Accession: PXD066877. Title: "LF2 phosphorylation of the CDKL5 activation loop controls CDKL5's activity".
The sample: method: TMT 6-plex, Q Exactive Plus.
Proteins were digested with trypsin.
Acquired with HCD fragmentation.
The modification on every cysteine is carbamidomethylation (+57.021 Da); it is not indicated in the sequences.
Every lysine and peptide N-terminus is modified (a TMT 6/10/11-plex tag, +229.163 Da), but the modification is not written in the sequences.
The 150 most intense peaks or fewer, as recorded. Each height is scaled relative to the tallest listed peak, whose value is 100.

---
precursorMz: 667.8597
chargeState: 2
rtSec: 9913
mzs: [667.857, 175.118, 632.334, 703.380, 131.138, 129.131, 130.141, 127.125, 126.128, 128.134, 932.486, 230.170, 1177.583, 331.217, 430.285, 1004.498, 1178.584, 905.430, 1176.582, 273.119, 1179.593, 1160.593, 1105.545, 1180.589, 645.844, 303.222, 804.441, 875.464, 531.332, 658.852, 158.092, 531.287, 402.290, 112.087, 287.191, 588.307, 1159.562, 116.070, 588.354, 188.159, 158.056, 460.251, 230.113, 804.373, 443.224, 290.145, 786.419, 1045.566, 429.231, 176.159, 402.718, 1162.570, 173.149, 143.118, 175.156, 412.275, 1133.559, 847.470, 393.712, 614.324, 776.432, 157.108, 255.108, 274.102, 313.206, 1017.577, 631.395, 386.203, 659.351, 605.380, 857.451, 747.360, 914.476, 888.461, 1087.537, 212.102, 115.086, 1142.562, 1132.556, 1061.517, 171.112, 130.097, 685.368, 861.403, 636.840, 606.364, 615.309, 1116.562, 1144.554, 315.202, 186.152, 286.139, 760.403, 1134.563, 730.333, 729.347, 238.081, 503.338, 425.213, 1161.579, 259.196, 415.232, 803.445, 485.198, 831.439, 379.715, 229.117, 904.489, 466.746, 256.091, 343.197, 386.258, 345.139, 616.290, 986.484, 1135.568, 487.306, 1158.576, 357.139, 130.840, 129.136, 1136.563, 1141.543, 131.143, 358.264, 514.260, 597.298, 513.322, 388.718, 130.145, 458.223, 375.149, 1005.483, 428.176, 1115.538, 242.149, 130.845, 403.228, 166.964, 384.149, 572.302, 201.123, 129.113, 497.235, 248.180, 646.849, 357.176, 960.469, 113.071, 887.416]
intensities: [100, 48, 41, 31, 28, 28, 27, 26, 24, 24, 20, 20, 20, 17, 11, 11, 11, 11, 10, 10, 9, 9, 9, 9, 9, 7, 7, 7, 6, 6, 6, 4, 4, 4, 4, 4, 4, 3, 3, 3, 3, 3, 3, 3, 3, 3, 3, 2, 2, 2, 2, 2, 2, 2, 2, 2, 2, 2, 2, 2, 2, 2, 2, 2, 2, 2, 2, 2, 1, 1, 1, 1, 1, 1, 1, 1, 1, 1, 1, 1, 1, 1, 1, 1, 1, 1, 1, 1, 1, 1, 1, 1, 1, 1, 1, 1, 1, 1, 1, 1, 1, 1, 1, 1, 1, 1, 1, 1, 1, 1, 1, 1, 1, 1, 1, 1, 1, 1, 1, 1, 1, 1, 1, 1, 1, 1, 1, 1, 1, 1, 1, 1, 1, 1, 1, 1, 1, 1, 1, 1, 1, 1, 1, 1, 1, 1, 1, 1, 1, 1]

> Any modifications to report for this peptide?
The answer is no.

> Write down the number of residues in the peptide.
11 residues.

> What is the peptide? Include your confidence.
TVTGDTAGIDR - 99%

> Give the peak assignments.
175.118 y(1), 290.145 y(2), 403.228 y(3), 460.251 y(4), 531.287 y(5), 632.334 y(6), 747.360 y(7), 905.430 y(9), 1004.498 y(10), 331.217 b(1), 430.285 b(2), 531.332 b(3), 588.354 b(4), 703.380 b(5), 875.464 b(7), 932.486 b(8), 1045.566 b(9), 1160.593 b(10), 157.108 y(1)-H2O, 158.092 y(1)-NH3, 273.119 y(2)-NH3, 386.203 y(3)-NH3, 443.224 y(4)-NH3, 514.260 y(5)-NH3, 614.324 y(6)-H2O, 615.309 y(6)-NH3, 729.347 y(7)-H2O, 730.333 y(7)-NH3, 887.416 y(9)-H2O, 986.484 y(10)-H2O, 412.275 b(2)-H2O, 513.322 b(3)-H2O, 685.368 b(5)-H2O, 786.419 b(6)-H2O, 857.451 b(7)-H2O, 914.476 b(8)-H2O, 303.222 a(1), 402.290 a(2), 503.338 a(3), 847.470 a(7), 904.489 a(8), 1017.577 a(9), 658.852 parent-H2O++, 667.857 parent++, 143.118 int. GI-CO, 171.112 int. GI, 201.123 int. VT, 212.102 int. TAG-H2O, 229.117 int. ID, 230.113 int. TAG, 242.149 int. AGI, 256.091 int. TGD-H2O, 274.102 int. TGD, 286.139 int. GID, 343.197 int. TAGI, 345.139 int. GDTA, 357.176 int. AGID, 375.149 int. TGDT, 112.087 imm(R-NH3), 129.113 imm(R), 230.170 intact tag, 126.128 reporter ion, 127.125 reporter ion, 128.134 reporter ion, 129.131 reporter ion, 129.136 reporter ion, 130.141 reporter ion, 130.145 reporter ion, 131.138 reporter ion, 131.143 reporter ion, 659.351 parent-H2O++ isotope

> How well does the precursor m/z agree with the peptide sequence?
Using the theoretical m/z of 667.8593, one obtains an error of +0.6 ppm.